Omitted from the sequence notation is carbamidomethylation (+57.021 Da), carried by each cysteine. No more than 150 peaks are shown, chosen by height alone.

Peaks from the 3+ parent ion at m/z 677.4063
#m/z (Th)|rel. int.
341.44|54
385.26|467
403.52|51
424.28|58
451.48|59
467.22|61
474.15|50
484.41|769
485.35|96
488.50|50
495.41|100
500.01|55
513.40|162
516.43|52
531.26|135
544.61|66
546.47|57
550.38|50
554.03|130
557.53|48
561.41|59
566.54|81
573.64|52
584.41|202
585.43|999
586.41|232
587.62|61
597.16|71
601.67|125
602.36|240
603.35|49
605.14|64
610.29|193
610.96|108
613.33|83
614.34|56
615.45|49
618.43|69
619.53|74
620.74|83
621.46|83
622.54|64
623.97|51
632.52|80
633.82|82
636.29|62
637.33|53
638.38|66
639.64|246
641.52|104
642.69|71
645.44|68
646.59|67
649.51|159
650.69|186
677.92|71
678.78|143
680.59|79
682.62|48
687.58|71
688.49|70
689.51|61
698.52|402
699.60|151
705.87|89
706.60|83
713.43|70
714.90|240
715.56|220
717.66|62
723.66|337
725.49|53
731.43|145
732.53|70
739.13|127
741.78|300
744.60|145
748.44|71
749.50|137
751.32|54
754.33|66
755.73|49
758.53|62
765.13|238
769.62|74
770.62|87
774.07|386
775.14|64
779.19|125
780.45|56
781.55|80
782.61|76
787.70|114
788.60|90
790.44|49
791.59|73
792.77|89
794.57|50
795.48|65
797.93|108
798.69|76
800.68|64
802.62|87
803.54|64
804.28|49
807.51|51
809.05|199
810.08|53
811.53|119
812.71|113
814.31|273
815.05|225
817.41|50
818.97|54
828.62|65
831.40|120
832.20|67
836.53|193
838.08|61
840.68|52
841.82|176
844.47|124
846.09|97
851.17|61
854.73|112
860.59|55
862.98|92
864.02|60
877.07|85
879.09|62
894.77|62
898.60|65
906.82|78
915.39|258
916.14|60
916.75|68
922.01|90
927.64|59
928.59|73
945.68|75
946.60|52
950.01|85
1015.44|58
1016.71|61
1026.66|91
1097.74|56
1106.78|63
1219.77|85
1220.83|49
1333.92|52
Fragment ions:
- 385.26: y(3)
- 484.41: y(4)
- 585.43: y(5)
- 698.52: y(6)
- 811.53: y(7)
- 641.52: y(11)(2+)
- 531.26: b(6)
- 602.36: b(7)
- 749.50: b(8)
- 554.03: b(11)(2+)
- 1219.77: b(12)
- 723.66: b(14)(2+)
- 774.07: b(15)(2+)
- 794.57: y(7)-NH3
- 731.43: b(8)-H2O
- 765.13: b(15)-H2O(2+)
- 485.35: y(4) M+1
- 586.41: y(5) M+1
- 603.35: b(7) M+1
- 699.60: y(6) M+1
- 732.53: b(8)-H2O M+1
- 1220.83: b(12) M+1
Match: STAASLAFPFLLLLTVPLR (firm)
Modifications: none | Elemental formula: C98H160N22O24 | Monoisotopic mass: 2029.1976 Da | Error: -0.3 ppm | Cleavages seen: 9 of 18 | Neutral mass: 2029.197 Da | Residues whose order the peaks leave open: S1-L6, P9-L11, P17-R19

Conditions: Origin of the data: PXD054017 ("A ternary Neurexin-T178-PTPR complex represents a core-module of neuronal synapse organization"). Species in the dataset: Mus musculus and Rattus norvegicus. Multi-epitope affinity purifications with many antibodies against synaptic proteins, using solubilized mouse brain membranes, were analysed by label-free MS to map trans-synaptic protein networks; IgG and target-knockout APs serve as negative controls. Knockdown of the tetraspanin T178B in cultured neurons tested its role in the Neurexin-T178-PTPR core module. The sample: material: brain membrane fraction; genotype: NRX3 knockout; treatment: affinity purification with anti-NRX3; method: Orbitrap Elite, CID top10. Proteins were cut into peptides with trypsin. The method of fragmentation was CID. Low-resolution MS/MS; allow 0.5 m/z on fragment masses.